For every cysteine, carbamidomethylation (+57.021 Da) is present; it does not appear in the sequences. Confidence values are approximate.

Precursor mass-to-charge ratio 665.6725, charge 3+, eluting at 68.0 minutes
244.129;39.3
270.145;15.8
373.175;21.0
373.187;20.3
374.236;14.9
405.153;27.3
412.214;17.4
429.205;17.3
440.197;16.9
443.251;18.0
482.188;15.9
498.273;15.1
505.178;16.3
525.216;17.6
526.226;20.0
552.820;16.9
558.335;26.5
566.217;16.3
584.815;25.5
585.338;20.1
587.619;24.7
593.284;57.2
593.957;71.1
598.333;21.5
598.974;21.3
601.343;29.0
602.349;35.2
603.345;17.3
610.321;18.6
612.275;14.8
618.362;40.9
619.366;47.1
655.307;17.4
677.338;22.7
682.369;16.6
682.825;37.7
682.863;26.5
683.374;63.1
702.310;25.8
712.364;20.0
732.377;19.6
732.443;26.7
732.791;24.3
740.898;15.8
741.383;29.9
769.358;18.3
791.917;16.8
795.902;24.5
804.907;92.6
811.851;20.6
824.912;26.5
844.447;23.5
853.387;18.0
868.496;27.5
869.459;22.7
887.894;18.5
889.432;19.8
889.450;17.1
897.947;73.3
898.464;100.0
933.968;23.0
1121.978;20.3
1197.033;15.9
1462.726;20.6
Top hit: SLWEDYPHVHLPFQVK
ID confidence: fairly confident, 90%
Formula: C96H135N23O24; Share of listed intensity explained: 22%; Cleavages seen: 7 of 15; Species: Homo sapiens; Precursor neutral mass: 1993.996 Da; Order taken from the database: S1-L2, E4-Y6, H8-V9, H10-L11, P12-F13, Q14-K16
Fragment annotation: y3 (374.236) | y5 (618.362) | y7 (868.496) | y9^2 (552.820) | y10^2 (601.343) | y13^2 (804.907) | y14^2 (897.947) | y12-NH3 (1462.726) | y13-H2O^2 (795.902) | y14-NH3^2 (889.432) | PFQ internal (373.187)

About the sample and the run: The origin of the sample is Homo sapiens. Conditions of this sample: material: esophagogastric junction tissue. The peptides come from proteins digested with trypsin. For these measurements the instrument was autoflex.